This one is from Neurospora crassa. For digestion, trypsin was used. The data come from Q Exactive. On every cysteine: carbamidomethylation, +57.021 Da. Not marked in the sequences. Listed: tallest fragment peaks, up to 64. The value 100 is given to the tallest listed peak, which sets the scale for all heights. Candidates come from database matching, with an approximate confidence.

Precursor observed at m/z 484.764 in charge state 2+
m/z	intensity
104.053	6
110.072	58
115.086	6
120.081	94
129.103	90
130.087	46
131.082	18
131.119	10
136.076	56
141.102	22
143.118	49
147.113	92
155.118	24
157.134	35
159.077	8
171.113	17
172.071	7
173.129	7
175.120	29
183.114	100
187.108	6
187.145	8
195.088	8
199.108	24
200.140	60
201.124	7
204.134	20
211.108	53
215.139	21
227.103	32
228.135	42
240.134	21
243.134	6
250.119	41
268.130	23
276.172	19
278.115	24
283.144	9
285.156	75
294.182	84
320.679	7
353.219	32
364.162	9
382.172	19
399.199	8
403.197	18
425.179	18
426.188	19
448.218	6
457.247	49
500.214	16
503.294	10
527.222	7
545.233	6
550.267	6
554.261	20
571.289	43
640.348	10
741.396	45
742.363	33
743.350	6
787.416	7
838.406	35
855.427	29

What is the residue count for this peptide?
Its length is 8 residues.

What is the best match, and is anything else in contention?
LNGLNYFK
Confidence: 99%

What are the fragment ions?
120.081,immonium F
147.113,y1
129.103,y1-18
294.182,y2
285.156,b3
200.140,a2
136.076,immonium Y
211.108,b2-17
457.247,y3
143.118,int. GL-28
130.087,y1-17
741.396,y6
571.289,y4
228.135,b2
250.119,int. NY-28
838.406,y7-17
278.115,int. NY
268.130,b3-17
554.261,y4-17
276.172,y2-18
171.113,int. GL
399.199,int. NGLN
172.071,int. NG
448.218,int. GLNY

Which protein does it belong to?
Large ribosomal subunit protein mL54 (mrpl37, Q7SCZ3), residues 87 to 94.